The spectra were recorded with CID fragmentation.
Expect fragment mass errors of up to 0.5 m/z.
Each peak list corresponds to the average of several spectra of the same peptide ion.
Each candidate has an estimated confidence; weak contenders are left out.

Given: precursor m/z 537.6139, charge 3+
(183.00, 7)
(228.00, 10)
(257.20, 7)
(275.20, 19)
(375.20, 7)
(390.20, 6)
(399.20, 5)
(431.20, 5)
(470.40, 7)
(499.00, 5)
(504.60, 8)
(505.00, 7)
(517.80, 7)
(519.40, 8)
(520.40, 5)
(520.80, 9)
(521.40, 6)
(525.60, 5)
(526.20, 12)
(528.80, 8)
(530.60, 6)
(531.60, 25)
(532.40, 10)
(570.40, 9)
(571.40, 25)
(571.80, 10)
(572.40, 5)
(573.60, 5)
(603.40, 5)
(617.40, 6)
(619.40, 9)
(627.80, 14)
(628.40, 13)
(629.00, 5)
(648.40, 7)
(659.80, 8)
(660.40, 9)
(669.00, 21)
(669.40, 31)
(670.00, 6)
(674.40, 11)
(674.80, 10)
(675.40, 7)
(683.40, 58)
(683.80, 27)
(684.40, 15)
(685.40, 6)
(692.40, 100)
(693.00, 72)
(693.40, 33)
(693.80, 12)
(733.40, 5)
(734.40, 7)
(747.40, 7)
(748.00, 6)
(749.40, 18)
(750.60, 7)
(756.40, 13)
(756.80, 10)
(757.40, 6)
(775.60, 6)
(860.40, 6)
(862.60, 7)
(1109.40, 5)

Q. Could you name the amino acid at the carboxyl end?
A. Lysine, symbol K.

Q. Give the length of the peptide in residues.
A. Length: 13 residues.

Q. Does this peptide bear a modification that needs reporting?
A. None.

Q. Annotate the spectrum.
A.
ion	m/z
y2	275.20
y3	390.20
y4	519.40
y5	648.40
y6	749.40
y6^2	375.20
y8^2	520.80
y10^2	627.80
y11^2	692.40
y12^2	756.40
b4	470.40
b6	734.40
b7	862.60
b11^2	669.00
y2-H2O	257.20
y7-NH3	860.40
y11-H2O^2	683.40
y12-H2O^2	747.40
b11-H2O^2	659.80
b5 or y9^2	571.40
p-H2O^3	531.60
y6 iso1	750.60

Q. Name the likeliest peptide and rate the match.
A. VKELTYQTEEDKK
Assignment confidence: confident

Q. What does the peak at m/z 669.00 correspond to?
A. The peak at m/z 669.00 belongs to b11^2, i.e. the first 11 residues (VKELTYQTEED), charge 2+.

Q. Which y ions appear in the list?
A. y2, y3, y4, y5, y6, y8, y10, y11 and y12.